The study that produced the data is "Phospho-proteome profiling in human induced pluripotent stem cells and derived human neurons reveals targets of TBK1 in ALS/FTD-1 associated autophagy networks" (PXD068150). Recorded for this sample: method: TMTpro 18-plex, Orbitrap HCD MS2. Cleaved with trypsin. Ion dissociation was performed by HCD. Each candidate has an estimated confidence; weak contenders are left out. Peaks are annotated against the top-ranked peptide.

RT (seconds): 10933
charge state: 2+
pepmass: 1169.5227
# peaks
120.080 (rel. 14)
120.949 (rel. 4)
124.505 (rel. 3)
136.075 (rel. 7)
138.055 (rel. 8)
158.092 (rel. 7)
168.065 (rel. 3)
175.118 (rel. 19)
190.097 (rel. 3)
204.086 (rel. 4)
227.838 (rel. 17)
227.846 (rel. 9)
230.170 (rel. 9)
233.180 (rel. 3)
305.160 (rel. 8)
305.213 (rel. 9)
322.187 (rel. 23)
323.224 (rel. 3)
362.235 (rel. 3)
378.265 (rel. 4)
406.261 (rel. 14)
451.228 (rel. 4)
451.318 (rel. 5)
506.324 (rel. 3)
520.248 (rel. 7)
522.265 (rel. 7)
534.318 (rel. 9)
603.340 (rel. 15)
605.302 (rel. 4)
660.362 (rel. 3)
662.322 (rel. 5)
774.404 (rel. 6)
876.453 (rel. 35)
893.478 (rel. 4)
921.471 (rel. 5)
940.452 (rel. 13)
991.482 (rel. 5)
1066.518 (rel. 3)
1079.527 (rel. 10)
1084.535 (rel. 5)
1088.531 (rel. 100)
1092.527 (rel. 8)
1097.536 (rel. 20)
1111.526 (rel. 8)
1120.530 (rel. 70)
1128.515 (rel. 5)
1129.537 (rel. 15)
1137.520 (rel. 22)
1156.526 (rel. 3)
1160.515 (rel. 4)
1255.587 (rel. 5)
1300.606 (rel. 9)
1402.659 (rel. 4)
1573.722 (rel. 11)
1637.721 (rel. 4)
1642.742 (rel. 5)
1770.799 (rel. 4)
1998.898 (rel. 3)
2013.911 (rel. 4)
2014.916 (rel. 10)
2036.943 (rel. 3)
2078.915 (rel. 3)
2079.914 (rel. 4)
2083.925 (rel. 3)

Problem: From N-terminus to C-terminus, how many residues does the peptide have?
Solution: Number of residues: 17.

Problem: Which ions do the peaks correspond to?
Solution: [(1120.530, "precursor-H3PO4(2+)"), (876.453, "y(8)-CH4SO"), (322.187, "y(2)"), (1137.520, "precursor-CH4SO(2+)"), (175.118, "y(1)"), (603.340, "b(3)-H3PO4"), (406.261, "b(1)"), (120.080, "immonium F"), (940.452, "y(8)"), (1573.722, "y(14)-CH4SO"), (1300.606, "b(9)-H3PO4"), (305.213, "intact tag"), (534.318, "b(2)"), (1092.527, "y(10)-CH4SO"), (305.160, "y(2)-NH3"), (522.265, "y(4)"), (158.092, "y(1)-NH3"), (136.075, "immonium Y"), (774.404, "b(5)-H3PO4"), (662.322, "y(6)-CH4SO"), (921.471, "b(6)-H3PO4"), (991.482, "y(9)-CH4SO"), (1084.535, "b(7)-H3PO4"), (1255.587, "y(11)-CH4SO"), (1402.659, "y(12)-CH4SO"), (451.228, "y(3)"), (1637.721, "y(14)"), (605.302, "y(5)-CH4SO"), (378.265, "a(1)"), (1160.515, "precursor-H2O(2+)"), (1156.526, "y(10)"), (506.324, "a(2)"), (660.362, "b(4)-H3PO4")]

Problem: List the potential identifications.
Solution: [TMTpro]-TQS[Phospho]GNFYTDTLGM[Oxidation]AEFR, probability 99%

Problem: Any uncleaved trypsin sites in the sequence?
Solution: None were missed.

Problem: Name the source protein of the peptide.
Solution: Liprin-beta-2 (PPFIBP2, Q8ND30), residues 510 to 526.